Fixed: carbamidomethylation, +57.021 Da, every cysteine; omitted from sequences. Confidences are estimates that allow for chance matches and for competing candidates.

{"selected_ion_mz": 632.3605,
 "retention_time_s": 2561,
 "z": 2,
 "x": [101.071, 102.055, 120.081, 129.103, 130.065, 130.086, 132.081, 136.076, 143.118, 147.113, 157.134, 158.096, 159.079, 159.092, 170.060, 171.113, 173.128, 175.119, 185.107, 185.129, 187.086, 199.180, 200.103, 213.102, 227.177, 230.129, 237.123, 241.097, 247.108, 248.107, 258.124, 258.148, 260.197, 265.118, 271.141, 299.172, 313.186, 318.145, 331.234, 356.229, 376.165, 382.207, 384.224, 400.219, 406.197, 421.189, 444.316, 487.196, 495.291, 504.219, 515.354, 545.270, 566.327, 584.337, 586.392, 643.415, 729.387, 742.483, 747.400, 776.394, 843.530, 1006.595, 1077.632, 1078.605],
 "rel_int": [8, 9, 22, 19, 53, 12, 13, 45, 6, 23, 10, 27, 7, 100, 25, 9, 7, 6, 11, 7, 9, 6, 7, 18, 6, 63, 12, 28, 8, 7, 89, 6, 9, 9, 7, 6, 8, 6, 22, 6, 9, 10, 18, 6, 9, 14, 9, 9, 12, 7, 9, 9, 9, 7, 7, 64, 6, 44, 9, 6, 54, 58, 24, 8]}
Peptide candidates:
  WAYTVGAAIAIK: secure
PTMs: none
Elemental formula: C61H94N14O15
Precursor error: +3.3 ppm
Intensity explained: 64%
Cleavages seen: 11 of 11
Protein's organism: Anaerostipes caccae
Measured neutral mass: 1262.706 Da
Peak labels: 129.103 y1-H2O, 130.086 y1-NH3, 136.076 immonium Y, 147.113 y1, 157.134 internal AI-CO, 159.092 immonium W, 185.129 internal AI, 200.103 internal GAA, 230.129 a2, 237.123 internal YT-CO, 247.108 internal YT-H2O, 258.124 b2, 260.197 y2, 265.118 internal YT, 299.172 internal VGAA, 313.186 internal GAAI, 331.234 y3, 421.189 b3, 444.316 y4, 495.291 y10-NH3++, 504.219 b4-H2O, 515.354 y5, 586.392 y6, 643.415 y7, 742.483 y8, 843.530 y9, 1006.595 y10, 1077.632 y11

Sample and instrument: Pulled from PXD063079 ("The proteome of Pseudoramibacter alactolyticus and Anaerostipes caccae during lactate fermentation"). The study's record names Anaerostipes caccae and Pseudoramibacter alactolyticus. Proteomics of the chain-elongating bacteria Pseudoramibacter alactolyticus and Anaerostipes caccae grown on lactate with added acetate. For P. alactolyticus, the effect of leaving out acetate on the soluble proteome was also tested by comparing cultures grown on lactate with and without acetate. Sample conditions: material: cells; time: mid-exponential phase. For digestion, trypsin was used. Data were collected with HCD fragmentation on Q Exactive.